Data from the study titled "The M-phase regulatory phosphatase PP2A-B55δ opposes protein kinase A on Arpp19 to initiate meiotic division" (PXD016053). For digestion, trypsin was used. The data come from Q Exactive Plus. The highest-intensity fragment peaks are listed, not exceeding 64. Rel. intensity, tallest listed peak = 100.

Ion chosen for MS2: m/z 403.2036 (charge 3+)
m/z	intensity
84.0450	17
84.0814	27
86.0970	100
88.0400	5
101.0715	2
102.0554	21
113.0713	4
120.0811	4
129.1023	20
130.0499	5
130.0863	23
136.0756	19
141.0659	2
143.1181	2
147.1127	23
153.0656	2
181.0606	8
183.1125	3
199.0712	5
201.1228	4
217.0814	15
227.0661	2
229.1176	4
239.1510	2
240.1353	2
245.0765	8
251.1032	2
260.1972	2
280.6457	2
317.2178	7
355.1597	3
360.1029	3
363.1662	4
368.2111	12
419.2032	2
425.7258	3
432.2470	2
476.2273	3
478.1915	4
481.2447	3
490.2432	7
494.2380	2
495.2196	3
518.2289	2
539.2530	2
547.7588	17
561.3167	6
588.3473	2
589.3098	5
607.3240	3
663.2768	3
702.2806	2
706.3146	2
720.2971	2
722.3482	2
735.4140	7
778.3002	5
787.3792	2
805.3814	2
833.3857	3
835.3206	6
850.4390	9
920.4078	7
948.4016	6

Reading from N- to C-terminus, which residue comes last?
It is lysine (K).

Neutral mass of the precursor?
The neutral mass is 1206.589 Da, from (m/z − 1.00728) × 3.

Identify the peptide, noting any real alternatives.
IDEDFRDGLK
Confidence: confident

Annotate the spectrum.
mz,ion
86.0970,immonium L/I
84.0814,immonium K-NH3
147.1127,y1
130.0863,y1-NH3
102.0554,immonium E
129.1023,y1-H2O
84.0450,immonium E-H2O
547.7588,y9²⁺
217.0814,internal-DE-CO
368.2111,y6²⁺
850.4390,y7
245.0765,internal-DE
317.2178,y3
735.4140,y6
490.2432,y8²⁺
920.4078,a8
948.4016,b8
88.0400,immonium D
201.1228,a2
229.1176,b2
120.0811,immonium F
425.7258,y7²⁺
481.2447,y8-H2O²⁺
360.1029,internal-DED
476.2273,internal-FRDG
419.2032,internal-DFR
539.2530,y9-NH3²⁺
260.1972,y2
432.2470,y4
227.0661,internal-DE-H2O
588.3473,y5

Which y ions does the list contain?
y1, y2, y3, y4, y5, y6, y7, y8 and y9.